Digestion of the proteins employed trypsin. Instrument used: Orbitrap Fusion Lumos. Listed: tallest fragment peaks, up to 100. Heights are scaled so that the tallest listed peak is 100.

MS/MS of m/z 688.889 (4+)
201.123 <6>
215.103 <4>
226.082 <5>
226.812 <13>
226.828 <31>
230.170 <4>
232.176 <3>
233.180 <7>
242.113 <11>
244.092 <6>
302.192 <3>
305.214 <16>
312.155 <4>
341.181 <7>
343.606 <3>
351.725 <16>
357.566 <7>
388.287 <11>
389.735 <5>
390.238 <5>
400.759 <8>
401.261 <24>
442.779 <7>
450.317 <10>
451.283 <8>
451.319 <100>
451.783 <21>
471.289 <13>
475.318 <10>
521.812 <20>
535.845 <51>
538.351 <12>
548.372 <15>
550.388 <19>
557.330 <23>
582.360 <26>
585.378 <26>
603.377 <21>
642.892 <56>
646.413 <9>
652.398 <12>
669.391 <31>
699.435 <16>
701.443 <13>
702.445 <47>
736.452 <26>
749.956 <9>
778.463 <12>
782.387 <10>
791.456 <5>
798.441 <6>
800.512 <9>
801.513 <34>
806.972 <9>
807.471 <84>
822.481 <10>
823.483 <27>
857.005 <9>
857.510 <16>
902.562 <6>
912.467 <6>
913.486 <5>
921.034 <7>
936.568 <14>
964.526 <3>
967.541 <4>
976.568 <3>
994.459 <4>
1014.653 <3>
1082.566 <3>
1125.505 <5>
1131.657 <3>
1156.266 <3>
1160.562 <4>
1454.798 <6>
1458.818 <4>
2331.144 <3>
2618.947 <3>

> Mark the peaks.
451.319: y1 | 582.360: y2 | 669.391: y3 | 798.441: y4 | 912.467: y5 | 475.318: b2 | 535.845: b4++ | 585.378: b5++ | 642.892: b6++ | 699.435: b7++ | 749.956: b8++ | 807.471: b9++ | 857.005: b10++ | 921.034: b11++ | 305.214: tag ion | 857.510: b10++ isotope

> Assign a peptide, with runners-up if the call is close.
[TMTpro]-GLYK[TMTpro]VDLTDVQNESMK[TMTpro] - 0.99
Probably mixed in: [TMTpro]-GAGLVVTGTALSGEVK[TMTpro]/3 at m/z 689.75, with 550.388: y2 | 603.377: b4 | 702.445: b5 | 736.452: y4 | 801.513: b6 | 823.483: y5 | 902.562: b7 | 936.568: y6